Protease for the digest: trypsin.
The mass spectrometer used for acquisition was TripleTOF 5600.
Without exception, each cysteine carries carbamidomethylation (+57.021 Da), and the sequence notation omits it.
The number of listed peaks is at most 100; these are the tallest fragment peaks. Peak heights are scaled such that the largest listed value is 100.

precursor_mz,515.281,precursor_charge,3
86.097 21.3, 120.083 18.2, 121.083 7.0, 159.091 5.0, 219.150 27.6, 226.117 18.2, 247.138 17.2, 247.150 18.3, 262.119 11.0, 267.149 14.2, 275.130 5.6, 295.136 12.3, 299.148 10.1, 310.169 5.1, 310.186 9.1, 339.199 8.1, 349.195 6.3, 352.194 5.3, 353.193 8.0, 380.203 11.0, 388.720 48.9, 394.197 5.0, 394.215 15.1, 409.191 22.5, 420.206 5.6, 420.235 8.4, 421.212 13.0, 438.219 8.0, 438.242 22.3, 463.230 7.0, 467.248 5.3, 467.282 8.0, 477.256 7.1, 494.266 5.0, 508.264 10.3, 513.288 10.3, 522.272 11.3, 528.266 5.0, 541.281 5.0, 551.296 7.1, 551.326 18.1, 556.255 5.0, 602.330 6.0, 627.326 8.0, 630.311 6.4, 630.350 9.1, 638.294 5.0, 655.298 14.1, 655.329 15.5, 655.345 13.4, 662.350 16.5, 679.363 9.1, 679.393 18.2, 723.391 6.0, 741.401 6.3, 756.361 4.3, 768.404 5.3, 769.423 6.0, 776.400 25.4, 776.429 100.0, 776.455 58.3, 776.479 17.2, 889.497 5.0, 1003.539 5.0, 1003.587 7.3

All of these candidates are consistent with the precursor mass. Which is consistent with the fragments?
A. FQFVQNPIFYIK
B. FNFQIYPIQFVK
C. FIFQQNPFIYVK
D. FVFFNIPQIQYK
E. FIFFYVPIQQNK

D fits best.

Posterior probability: 0.99
Ion assignments: {"776.43": "y6", "388.72": "y6^2", "219.15": "a2", "409.19": "int(FFN)", "438.24": "y3", "86.10": "imm L/I", "120.08": "imm F", "551.33": "y4", "662.35": "y5-17", "655.33": "b5", "394.22": "b3", "421.21": "y3-17", "522.27": "int(FFNI)", "262.12": "int(FN)", "380.20": "y6-17^2", "513.29": "a4", "627.33": "a5", "768.40": "b6", "889.50": "y7", "541.28": "b4", "638.29": "b5-17", "1003.54": "y8"}